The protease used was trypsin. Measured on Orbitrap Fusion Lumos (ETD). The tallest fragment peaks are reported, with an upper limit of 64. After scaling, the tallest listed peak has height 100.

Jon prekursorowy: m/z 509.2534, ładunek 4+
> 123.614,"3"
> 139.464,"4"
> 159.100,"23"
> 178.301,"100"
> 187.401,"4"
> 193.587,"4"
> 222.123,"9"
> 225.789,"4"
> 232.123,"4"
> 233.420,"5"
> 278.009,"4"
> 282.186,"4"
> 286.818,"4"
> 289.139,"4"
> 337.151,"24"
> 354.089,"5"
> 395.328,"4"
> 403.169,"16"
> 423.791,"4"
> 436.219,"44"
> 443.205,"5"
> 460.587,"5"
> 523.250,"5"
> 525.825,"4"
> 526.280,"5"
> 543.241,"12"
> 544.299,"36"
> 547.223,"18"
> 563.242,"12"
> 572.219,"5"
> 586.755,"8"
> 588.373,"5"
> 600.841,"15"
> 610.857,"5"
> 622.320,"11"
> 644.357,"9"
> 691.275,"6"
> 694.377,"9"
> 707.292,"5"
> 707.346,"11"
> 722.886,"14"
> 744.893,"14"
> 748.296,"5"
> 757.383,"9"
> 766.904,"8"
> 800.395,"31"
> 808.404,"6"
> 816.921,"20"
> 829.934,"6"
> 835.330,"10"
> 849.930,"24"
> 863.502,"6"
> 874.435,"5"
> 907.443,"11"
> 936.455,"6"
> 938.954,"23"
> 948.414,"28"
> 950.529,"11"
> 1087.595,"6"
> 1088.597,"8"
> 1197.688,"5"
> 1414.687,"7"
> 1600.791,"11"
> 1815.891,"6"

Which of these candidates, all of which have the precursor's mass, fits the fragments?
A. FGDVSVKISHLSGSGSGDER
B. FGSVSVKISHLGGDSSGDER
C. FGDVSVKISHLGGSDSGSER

FGDVSVKISHLSGSGSGDER, choice A.

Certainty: confident
Ions assigned:
563.242: y5
707.292: y7
159.100: z1
403.169: z3
547.223: z5
691.275: z7
748.296: z8
835.330: z9
948.414: z10
543.241: z11++
586.755: z12++
707.346: z14++
800.395: z16++
849.930: z17++
907.443: z18++
222.123: c2
337.151: c3
436.219: c4
523.250: c5
622.320: c6
863.502: c8
950.529: c9
1087.595: c10
544.299: c10++
600.841: c11++
644.357: c12++
744.893: c15++
816.921: c17++
874.435: c18++
938.954: c19++
1414.687: z14+H
1600.791: z16+H
1088.597: c10 M+1